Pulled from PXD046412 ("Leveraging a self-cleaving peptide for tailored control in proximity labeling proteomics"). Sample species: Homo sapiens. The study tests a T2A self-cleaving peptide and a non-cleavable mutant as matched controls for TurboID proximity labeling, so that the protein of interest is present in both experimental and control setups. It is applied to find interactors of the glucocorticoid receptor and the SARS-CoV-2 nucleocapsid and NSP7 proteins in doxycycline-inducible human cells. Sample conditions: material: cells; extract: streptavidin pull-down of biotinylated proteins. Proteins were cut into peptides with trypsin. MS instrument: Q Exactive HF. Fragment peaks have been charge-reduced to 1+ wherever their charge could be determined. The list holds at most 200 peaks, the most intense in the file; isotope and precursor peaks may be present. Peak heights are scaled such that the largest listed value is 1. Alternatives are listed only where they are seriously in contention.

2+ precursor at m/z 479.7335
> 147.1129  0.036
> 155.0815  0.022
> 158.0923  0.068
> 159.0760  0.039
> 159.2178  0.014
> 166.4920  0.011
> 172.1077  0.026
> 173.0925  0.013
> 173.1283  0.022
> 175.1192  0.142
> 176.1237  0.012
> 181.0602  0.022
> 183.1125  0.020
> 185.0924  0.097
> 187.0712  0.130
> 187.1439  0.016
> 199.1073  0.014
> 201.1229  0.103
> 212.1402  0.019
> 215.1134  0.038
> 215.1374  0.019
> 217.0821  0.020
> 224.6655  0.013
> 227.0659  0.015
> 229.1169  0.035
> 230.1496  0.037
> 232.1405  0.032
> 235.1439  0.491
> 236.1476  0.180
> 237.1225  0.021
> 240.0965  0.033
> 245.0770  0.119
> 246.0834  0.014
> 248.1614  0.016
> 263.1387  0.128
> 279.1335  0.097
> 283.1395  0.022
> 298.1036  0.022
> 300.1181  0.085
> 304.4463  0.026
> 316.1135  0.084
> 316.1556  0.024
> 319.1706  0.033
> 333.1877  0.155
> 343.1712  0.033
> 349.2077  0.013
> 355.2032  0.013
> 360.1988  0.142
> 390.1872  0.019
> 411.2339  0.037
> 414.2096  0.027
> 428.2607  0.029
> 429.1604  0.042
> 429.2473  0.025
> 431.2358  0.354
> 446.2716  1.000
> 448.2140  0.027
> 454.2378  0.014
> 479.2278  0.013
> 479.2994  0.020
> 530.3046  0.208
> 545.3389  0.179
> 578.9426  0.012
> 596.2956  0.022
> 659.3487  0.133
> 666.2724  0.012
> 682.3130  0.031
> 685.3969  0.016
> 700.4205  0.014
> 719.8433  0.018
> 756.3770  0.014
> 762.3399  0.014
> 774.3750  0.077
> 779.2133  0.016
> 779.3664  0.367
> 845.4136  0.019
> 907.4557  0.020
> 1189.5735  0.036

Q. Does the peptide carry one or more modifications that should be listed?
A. Yes: acetylation on the N-terminus.

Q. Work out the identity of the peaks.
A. 175.12 (y(1) +R), 360.20 (y(4) +GGA), 431.24 (y(5) +A), 530.30 (y(6) +V), 659.35 (y(7) +E), 774.38 (y(8) +D), 845.41 (y(9) +A), 185.09 (b(2) +(+42.01)-AA), 300.12 (b(3) +D), 429.16 (b(4) +E), 158.09 (y(1)-NH3), 343.17 (y(4)-NH3), 414.21 (y(5)-NH3), 298.10 (internal-ADE-H2O), 316.11 (internal-ADE), 176.12 (y(1) isotope)

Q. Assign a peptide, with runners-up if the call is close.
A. (+42.01)-AADEVAGGAR (confidence 98%)

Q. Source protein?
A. SWI/SNF-related matrix-associated actin-dependent regulator of chromatin subfamily D member 3 (SMARCD3, Q6STE5), residues 2 to 11.

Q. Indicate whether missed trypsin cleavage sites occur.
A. None present.